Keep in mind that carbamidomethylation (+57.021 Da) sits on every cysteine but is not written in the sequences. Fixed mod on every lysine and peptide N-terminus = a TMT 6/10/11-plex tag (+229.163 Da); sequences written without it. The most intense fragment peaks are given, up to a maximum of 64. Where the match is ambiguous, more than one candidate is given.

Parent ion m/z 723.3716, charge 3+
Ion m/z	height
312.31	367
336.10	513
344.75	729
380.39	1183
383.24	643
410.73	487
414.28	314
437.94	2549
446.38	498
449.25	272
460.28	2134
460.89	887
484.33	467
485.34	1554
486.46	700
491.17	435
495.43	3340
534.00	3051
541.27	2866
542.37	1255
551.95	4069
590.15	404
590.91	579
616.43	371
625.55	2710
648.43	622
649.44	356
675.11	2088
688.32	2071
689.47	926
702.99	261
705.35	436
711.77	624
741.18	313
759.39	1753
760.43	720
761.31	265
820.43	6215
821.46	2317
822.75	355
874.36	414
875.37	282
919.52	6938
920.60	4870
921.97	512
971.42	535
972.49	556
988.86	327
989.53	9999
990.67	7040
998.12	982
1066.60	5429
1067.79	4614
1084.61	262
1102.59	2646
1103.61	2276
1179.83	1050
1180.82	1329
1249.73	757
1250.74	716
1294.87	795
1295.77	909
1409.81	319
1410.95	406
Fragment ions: 312.31 = y2, 344.75 = y6^2, 380.39 = y7^2, 383.24 = y3, 414.28 = b2, 437.94 = y8^2, 460.28 = b7^2, 484.33 = y4, 485.34 = b3, 495.43 = y9^2, 534.00 = b8^2, 541.27 = y5, 542.37 = y5 isotope, 551.95 = y10^2, 616.43 = y11-H2O^2, 625.55 = y11^2, 648.43 = b4, 675.11 = y12^2, 688.32 = y6, 689.47 = y6 isotope, 759.39 = y7, 760.43 = y7 isotope, 820.43 = b6, 821.46 = b6 isotope, 874.36 = y8, 875.37 = y8 isotope, 919.52 = b7, 920.60 = b7 isotope, 971.42 = y9-H2O, 989.53 = y9, 990.67 = y9 isotope, 1066.60 = b8, 1067.79 = b8 isotope, 1102.59 = y10, 1103.61 = y10 isotope, 1249.73 = y11, 1250.74 = y11 isotope, 1409.81 = b11
Putative peptide: LAAYGDVFIN[Deamidated]DAFGTAHR
Confidence: near certain
Modifications: deamidation on N10 | Elemental formula: C96[13C]4H147N24[15N]O29 | Taxon: Paratrimastix pyriformis | Neutral mass: 2167.093 Da

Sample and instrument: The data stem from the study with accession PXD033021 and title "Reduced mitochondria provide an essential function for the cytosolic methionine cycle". The sample comes from Paratrimastix pyriformis. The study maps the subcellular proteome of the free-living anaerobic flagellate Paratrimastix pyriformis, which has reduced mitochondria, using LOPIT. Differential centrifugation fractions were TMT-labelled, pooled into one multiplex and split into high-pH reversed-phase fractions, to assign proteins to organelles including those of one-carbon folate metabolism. The sample: material: cells; tmt channels: differential centrifugation subcellular fractions (LOPIT). The digesting enzyme was trypsin. These are CID spectra acquired on Orbitrap Fusion. Low-resolution MS/MS; allow 0.5 m/z on fragment masses.